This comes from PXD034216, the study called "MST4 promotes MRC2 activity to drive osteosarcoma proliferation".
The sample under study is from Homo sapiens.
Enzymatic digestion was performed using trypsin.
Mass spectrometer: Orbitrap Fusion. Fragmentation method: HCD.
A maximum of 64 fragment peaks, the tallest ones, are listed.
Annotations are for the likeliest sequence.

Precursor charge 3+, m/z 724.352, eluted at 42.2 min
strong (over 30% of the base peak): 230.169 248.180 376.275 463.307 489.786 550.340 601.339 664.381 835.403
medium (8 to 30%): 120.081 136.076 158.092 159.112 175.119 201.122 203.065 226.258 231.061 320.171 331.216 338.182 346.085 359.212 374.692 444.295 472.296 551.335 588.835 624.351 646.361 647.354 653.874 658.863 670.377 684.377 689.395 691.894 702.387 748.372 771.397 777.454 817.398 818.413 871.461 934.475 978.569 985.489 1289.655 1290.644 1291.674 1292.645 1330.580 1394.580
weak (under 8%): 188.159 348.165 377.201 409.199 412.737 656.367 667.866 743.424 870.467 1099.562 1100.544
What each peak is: {"intact tag": 230.169, "a1": 331.216, "int DDD": 346.085, "b1": 359.212, "y1": 376.275, "y2": 463.307, "b2": 472.296, "y3": 550.340, "b3": 601.339, "y4-NH3": 647.354, "y4": 664.381, "b4-CH4SO": 684.377, "b4": 748.372, "b5-H2O": 817.398, "b5": 835.403, "b6": 934.475, "b10-CH4SO": 1330.580, "b10": 1394.580}
Top candidate: [TMT6plex]-EIEM[Oxidation]SVDDDDINSSK[TMT6plex]
Reliability: near certain
Also possible: nothing close
Modified residues: a TMT 6/10/11-plex tag on the N-terminus, oxidation on M4 and a TMT 6/10/11-plex tag on K15
Calculated mass: 2170.0353 Da
Explained intensity: 48%
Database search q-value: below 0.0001
Precursor neutral mass: 2170.034 Da
Order taken from the database: none